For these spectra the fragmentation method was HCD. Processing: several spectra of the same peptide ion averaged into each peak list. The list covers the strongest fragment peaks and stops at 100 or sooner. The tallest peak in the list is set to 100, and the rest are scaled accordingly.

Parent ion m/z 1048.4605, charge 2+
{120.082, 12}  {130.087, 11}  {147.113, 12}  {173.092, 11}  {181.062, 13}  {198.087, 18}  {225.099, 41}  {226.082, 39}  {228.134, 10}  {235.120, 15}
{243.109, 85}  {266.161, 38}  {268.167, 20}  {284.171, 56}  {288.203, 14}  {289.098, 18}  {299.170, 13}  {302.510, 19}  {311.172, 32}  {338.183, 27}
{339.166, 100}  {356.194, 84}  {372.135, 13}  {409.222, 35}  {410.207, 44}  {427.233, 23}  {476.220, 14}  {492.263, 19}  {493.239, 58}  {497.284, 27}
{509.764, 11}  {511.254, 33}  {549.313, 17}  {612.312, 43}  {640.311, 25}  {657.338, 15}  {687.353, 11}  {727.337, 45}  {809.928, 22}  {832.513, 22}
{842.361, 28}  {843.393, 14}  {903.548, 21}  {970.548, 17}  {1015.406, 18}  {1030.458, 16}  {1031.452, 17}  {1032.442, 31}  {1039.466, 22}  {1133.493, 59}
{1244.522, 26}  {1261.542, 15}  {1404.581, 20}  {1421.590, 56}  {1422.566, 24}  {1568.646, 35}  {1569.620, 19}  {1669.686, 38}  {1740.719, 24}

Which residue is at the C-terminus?
Lysine, symbol K.

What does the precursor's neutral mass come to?
Neutral mass = 2 × (m/z − 1.00728) = 2094.906 Da.

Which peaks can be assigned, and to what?
imm(F) 120.082 | y1-NH3 130.087 | y1 147.113 | internal-AT 173.092 | b2-H2O 225.099 | b2-NH3 226.082 | internal-NL 228.134 | b2 243.109 | y2-H2O 266.161 | y2 284.171 | internal-C[Carbamidomethyl]Q 289.098 | internal-NLA 299.170 | b3-H2O 338.183 | b3-NH3 339.166 | b3 356.194 | b4-H2O 409.222 | b4-NH3 410.207 | b4 427.233 | y4 497.284 | b5-NH3 511.254 | y5 612.312 | b6-H2O 657.338 | y6 727.337 | y7 842.361 | y8-NH3 1015.406 | y8 1032.442 | prec-H2O 2+ 1039.466 | y9 1133.493 | y10-NH3 1244.522 | y10 1261.542 | y11 1421.590 | y12 1568.646 | y13 1669.686 | y14 1740.719

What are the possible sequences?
{"QNLATFC[Carbamidomethyl]QTW[Trp->Kynurenin]DDDNVHK": "secure, 99%"}